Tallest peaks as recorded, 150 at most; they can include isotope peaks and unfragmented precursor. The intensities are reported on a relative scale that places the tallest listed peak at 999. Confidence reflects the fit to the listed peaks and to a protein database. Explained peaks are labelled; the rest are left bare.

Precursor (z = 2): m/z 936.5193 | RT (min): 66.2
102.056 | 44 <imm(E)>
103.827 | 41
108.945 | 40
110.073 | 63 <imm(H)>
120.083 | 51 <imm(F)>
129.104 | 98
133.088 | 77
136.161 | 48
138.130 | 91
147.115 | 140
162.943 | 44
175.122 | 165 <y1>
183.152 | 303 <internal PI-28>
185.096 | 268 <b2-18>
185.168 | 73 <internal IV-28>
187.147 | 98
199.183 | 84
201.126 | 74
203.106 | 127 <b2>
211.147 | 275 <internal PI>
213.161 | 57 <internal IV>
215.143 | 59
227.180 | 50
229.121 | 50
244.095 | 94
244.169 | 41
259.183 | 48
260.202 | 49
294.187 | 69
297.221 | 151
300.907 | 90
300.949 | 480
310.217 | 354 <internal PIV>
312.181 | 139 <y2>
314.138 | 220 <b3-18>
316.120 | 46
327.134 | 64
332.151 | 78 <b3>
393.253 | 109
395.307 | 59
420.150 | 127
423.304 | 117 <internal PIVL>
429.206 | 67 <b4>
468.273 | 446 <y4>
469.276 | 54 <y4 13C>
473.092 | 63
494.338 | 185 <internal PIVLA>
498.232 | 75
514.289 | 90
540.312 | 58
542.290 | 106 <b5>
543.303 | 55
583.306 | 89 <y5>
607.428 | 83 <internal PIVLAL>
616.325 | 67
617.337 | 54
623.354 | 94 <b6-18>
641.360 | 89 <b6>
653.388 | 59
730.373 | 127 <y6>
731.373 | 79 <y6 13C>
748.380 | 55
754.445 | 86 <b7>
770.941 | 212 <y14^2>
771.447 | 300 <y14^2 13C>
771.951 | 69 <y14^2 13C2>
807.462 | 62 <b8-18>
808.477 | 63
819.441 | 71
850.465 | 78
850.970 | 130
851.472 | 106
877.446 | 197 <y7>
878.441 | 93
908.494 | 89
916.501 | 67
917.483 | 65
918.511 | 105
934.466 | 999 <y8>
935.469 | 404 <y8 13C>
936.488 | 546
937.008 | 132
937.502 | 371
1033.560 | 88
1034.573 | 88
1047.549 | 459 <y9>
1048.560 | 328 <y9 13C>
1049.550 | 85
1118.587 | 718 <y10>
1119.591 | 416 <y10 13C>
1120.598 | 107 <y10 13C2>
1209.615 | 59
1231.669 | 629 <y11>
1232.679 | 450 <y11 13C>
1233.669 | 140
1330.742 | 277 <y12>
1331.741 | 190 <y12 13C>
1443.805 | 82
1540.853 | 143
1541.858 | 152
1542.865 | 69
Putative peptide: TTEPIVLALGFFDGVHR - 99%
Modified residues: none | Formula: C87H134N22O24 | Monoisotopic mass: 1870.9941 Da | Precursor error: +16.0 ppm | Bond coverage: 14 of 16 | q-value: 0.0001 | Neutral mass: 1871.024 Da

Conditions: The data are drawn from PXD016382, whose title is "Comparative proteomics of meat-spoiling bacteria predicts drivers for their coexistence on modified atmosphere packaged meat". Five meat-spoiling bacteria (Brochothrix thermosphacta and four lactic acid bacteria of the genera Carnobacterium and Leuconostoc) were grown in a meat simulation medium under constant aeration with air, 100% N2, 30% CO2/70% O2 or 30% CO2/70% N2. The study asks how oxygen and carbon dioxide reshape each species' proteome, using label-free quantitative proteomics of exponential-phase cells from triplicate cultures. Sample details: material: bacterial cells; medium: meat simulation medium; time: exponential growth phase. Digestion was done with trypsin. Fragmentation: HCD; instrument: Q Exactive HF-X.